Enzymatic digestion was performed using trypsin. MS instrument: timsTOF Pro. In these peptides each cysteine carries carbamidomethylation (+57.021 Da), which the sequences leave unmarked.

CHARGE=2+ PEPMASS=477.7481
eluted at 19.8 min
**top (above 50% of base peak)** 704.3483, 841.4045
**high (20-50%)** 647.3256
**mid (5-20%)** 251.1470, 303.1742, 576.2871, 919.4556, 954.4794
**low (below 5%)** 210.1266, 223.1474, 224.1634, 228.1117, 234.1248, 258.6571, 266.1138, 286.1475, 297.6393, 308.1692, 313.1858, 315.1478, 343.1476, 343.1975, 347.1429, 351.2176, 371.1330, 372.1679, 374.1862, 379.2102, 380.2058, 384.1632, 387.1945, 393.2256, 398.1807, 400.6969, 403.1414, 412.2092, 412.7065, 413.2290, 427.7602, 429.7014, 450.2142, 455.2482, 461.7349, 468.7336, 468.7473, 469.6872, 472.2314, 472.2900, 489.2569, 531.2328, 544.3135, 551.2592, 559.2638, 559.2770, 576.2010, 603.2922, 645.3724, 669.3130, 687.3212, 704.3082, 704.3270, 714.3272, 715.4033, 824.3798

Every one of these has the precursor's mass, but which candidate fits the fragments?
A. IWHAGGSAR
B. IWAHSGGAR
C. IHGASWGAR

Result: C, IHGASWGAR.

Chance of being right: 99%
Assigned peaks: 251.1470 [b2]; 286.1475 [y3-NH3]; 303.1742 [y3]; 308.1692 [b3]; 379.2102 [b4]; 412.2092 [y8-H2O²⁺]; 468.7473 [precursor-H2O²⁺]; 472.2314 [y4-NH3]; 489.2569 [y4]; 559.2638 [y5-NH3]; 576.2871 [y5]; 647.3256 [y6]; 687.3212 [y7-NH3]; 704.3483 [y7]; 824.3798 [y8-NH3]; 841.4045 [y8]